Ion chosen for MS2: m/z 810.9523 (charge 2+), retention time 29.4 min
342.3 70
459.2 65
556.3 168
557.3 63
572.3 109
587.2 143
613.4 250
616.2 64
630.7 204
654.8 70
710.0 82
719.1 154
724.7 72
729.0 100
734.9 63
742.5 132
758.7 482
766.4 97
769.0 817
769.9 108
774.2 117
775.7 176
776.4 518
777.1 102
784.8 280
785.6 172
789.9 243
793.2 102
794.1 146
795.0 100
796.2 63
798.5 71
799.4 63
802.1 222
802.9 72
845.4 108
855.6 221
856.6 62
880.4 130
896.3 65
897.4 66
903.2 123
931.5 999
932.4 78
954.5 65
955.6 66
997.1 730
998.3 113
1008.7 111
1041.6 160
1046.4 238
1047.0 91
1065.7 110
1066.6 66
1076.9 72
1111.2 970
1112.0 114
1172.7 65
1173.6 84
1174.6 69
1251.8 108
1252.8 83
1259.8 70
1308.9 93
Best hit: ALQGPISVIEGPPGTGK
Estimated confidence: 99%
Lower-ranked matches: n/a
Modified residues: none; Chemical formula: C72H121N19O23; Calculated mass: 1619.8883 Da; Explained intensity: 23%; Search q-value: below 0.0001; Protein match: Superfamily I DNA and/or RNA helicase (B2M23_01590, A0AAC9QRE0); Position in protein: 196-212; Organism: Eubacterium limosum; Observed mass: 1619.890 Da; Residues the ladder does not order: P5-I6, G14-K17
Fragment annotation: {"a4": 342.3, "y5": 459.2, "y6": 556.3, "y6 13C": 557.3, "y7": 613.4, "y14^2": 654.8, "y15^2": 719.1, "y8": 742.5, "y16^2": 775.7, "precursor-H2O^2": 802.1, "y9": 855.6, "y9 13C": 856.6, "y10": 954.5, "b10": 1008.7, "y11": 1041.6, "b11": 1065.7, "b11 13C": 1066.6, "y13": 1251.8, "y13 13C": 1252.8, "b13": 1259.8, "y14": 1308.9}

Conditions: The origin of the sample is Eubacterium limosum. Proteolysis: trypsin. Instrument: Orbitrap Fusion. The fragment scans are low resolution (about ±0.5 m/z).